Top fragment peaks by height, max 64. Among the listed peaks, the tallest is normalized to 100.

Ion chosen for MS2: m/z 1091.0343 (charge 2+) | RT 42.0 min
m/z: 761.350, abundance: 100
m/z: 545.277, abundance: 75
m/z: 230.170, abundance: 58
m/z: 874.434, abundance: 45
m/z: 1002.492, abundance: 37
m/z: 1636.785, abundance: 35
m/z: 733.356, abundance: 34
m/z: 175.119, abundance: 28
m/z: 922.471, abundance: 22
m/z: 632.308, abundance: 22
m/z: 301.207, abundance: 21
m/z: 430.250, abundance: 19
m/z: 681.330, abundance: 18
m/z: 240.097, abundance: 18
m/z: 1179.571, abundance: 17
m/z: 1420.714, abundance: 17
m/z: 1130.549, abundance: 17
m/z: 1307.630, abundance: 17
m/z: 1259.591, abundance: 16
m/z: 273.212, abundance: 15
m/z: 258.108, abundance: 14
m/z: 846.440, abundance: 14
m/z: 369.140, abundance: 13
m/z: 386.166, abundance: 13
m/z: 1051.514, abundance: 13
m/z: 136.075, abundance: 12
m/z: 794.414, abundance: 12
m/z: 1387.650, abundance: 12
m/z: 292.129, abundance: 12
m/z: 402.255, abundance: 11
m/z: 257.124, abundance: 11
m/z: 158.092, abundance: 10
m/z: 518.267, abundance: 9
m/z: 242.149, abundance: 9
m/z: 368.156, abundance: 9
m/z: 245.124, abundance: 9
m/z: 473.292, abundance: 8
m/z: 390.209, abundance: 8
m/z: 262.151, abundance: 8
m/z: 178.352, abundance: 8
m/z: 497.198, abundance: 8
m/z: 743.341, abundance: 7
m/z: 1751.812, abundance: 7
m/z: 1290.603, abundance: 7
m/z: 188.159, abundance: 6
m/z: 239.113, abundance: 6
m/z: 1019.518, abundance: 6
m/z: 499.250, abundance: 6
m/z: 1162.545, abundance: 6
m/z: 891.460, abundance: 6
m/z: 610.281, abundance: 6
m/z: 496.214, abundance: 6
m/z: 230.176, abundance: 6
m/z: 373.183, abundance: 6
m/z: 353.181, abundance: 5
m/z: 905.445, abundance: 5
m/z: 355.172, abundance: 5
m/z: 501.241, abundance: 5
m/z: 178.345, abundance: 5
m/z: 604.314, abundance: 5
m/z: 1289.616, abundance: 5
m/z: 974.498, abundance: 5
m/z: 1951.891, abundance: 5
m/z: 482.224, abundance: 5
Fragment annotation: 175.119 y1 +R | 262.151 y2 +S | 390.209 y3 +Q | 518.267 y4 +Q | 681.330 y5 +Y | 794.414 y6 +I | 922.471 y7 +Q | 1051.514 y8 +E | 1179.571 y9 +Q | 1307.630 y10 +Q | 1420.714 y11 +I | 1636.785 y13 +SE | 1751.812 y14 +D | 301.207 b1 +[TMT6plex]-A | 430.250 b2 +E | 545.277 b3 +D | 632.308 b4 +S | 761.350 b5 +E | 874.434 b6 +I | 1002.492 b7 +Q | 1130.549 b8 +Q | 1259.591 b9 +E | 1387.650 b10 +Q | 158.092 y1-NH3 | 245.124 y2-NH3 | 373.183 y3-NH3 | 501.241 y4-NH3 | 905.445 y7-NH3 | 1162.545 y9-NH3 | 1289.616 y10-H2O | 1290.603 y10-NH3 | 743.341 b5-H2O | 273.212 a1 | 402.255 a2 | 604.314 a4 | 733.356 a5 | 846.440 a6 | 974.498 a7 | 240.097 internal-QE-H2O | 242.149 internal-IQ | 257.124 internal-QQ | 258.108 internal-QE | 292.129 internal-YQ | 368.156 internal-QQE-H2O | 386.166 internal-QQE | 499.250 internal-EIQQ | 136.075 Y immonium | 230.170 cleaved tag
ID: [TMT6plex]-AEDSEIQQEQIYQQSR
Conf.: 0.99
Also possible: nothing close
Modified residues: a TMT 6/10/11-plex tag on the N-terminus
Calculated mass: 2180.0548 Da
Precursor mass error: -0.4 ppm
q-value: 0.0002
Taxon: Mus musculus

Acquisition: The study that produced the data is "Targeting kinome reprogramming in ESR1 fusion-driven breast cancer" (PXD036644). Species listed for the study: Homo sapiens and Mus musculus. Experimental condition: material: patient-derived xenograft tumor; clinical group: ER-positive breast cancer; fraction: 04. Digested with trypsin. Fragmentation: HCD; instrument: LTQ Orbitrap.